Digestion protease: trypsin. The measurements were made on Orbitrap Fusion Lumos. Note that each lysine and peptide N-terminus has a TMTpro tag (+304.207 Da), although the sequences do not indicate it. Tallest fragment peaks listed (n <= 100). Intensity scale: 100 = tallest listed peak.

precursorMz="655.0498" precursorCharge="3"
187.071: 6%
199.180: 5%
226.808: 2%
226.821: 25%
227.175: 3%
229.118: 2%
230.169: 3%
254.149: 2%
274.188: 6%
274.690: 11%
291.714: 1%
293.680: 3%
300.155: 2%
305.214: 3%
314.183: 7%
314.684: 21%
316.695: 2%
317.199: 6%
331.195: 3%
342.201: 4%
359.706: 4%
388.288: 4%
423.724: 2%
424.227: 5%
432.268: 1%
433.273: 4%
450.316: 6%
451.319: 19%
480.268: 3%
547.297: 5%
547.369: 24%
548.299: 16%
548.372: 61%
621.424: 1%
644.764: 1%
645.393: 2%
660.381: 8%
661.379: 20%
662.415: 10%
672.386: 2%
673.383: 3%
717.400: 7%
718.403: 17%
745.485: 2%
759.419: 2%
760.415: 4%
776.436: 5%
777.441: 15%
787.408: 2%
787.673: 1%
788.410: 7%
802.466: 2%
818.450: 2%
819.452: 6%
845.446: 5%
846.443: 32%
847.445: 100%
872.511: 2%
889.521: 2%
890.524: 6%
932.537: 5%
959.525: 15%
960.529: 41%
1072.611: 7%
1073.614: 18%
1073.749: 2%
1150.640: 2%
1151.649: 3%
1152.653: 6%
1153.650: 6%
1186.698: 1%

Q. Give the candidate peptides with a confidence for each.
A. QDIGEILIDNPK [0.99]

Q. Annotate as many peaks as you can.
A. 847.445 (b5); 548.372 (y2); 960.529 (b6); 661.379 (b3); 451.319 (y1); 1073.614 (b7); 718.403 (b4); 548.299 (b2); 777.441 (y4); 274.690 (y2(2+)); 662.415 (y3); 187.071 (internal GE); 819.452 (a5); 890.524 (y5); 932.537 (a6); 199.180 (internal IL-28); 760.415 (y4-17); 433.273 (b1); 342.201 (internal LID); 227.175 (internal IL); 305.214 (intact tag); 229.118 (internal DI); 300.155 (internal IGE); 645.393 (y3-17); 872.511 (y5-18); 1186.698 (b8)

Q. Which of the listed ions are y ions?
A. y1, y2, y3, y4 and y5.